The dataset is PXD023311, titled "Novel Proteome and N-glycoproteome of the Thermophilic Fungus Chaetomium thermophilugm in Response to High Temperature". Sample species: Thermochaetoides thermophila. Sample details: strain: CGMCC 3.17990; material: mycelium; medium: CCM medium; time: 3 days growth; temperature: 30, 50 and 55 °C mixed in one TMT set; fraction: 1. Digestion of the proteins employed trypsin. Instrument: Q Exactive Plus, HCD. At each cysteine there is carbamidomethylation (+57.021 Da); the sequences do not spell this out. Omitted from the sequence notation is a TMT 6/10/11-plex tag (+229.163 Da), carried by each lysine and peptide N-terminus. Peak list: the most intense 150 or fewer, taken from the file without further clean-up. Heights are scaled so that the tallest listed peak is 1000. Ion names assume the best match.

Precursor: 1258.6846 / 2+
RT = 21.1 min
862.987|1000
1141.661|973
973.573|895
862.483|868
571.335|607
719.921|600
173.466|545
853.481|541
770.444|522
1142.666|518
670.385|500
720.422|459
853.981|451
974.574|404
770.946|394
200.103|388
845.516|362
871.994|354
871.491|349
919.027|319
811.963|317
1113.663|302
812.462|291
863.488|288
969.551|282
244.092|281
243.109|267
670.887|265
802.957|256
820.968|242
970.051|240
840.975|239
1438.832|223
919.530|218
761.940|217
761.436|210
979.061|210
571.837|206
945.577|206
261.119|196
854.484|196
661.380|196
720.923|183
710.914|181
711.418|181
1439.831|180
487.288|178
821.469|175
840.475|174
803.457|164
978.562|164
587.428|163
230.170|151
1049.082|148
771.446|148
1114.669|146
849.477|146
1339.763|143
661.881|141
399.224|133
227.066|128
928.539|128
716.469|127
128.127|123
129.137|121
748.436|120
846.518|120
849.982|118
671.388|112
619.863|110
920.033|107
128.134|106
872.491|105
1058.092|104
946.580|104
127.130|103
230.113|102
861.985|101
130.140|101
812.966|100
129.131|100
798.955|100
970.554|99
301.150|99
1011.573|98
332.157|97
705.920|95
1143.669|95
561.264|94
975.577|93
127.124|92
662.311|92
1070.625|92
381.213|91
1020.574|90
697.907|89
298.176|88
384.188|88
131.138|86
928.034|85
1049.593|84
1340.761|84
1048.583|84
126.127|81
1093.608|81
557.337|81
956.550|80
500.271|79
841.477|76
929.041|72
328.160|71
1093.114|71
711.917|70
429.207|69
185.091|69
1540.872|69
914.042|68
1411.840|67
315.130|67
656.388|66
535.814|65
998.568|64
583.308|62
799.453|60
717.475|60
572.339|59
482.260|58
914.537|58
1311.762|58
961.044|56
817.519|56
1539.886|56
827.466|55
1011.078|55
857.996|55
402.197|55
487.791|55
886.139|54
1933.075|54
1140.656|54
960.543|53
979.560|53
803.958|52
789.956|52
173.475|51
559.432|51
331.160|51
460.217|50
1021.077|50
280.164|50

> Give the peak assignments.
261.119 = y2, 332.157 = y3, 460.217 = y5, 561.264 = y6, 662.311 = y7, 587.428 = b1, 716.469 = b2, 845.516 = b3, 973.573 = b4, 1070.625 = b5, 1141.661 = b6, 1339.763 = b8, 1438.832 = b9, 1539.886 = b10, 770.444 = b10^2+, 820.968 = b11^2+, 871.491 = b12^2+, 928.034 = b13^2+, 978.562 = b14^2+, 1093.114 = b17^2+, 243.109 = y2-H2O, 244.092 = y2-NH3, 315.130 = y3-NH3, 956.550 = b4-NH3, 761.436 = b10-H2O^2+, 811.963 = b11-H2O^2+, 862.483 = b12-H2O^2+, 919.027 = b13-H2O^2+, 969.551 = b14-H2O^2+, 1020.574 = b15-NH3^2+, 1048.583 = b16-H2O^2+, 1049.082 = b16-NH3^2+, 559.432 = a1, 817.519 = a3, 945.577 = a4, 1113.663 = a6, 1311.762 = a8, 200.103 = int AQ, 230.113 = int TGA, 280.164 = int PTV-H2O, 298.176 = int PTV, 301.150 = int TGAA, 328.160 = int GAAQ, 331.160 = int TTGA, 399.224 = int PTVT, 500.271 = int PTVTT, 230.170 = cleaved tag, 126.127 = reporter, 127.124 = reporter, 127.130 = reporter, 128.127 = reporter, 128.134 = reporter, 129.131 = reporter, 129.137 = reporter, 130.140 = reporter, 131.138 = reporter, 717.475 = b2 isotope, 761.940 = b10-H2O^2+ isotope, 770.946 = b10^2+ isotope, 771.446 = b10^2+ 2nd isotope, 812.462 = b11-H2O^2+ isotope, 812.966 = b11-H2O^2+ 2nd isotope, 821.469 = b11^2+ isotope, 846.518 = b3 isotope, 862.987 = b12-H2O^2+ isotope, 863.488 = b12-H2O^2+ 2nd isotope, 871.994 = b12^2+ isotope, 872.491 = b12^2+ 2nd isotope, 919.530 = b13-H2O^2+ isotope, 920.033 = b13-H2O^2+ 2nd isotope, 928.539 = b13^2+ isotope, 929.041 = b13^2+ 2nd isotope, 946.580 = a4 isotope, 970.051 = b14-H2O^2+ isotope, 970.554 = b14-H2O^2+ 2nd isotope, 974.574 = b4 isotope, 975.577 = b4 2nd isotope, 979.061 = b14^2+ isotope, 979.560 = b14^2+ 2nd isotope, 1021.077 = b15-NH3^2+ isotope, 1049.593 = b16-NH3^2+ isotope, 1093.608 = b17^2+ isotope, 1114.669 = a6 isotope, 1142.666 = b6 isotope, 1143.669 = b6 2nd isotope, 1340.761 = b8 isotope, 1439.831 = b9 isotope

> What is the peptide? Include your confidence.
KEEQPAPTVTTTITTGAAQN
Chance of being right: 99%

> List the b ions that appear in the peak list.
b1, b2, b3, b4, b5, b6, b8, b9, b10, b11, b12, b13, b14 and b17.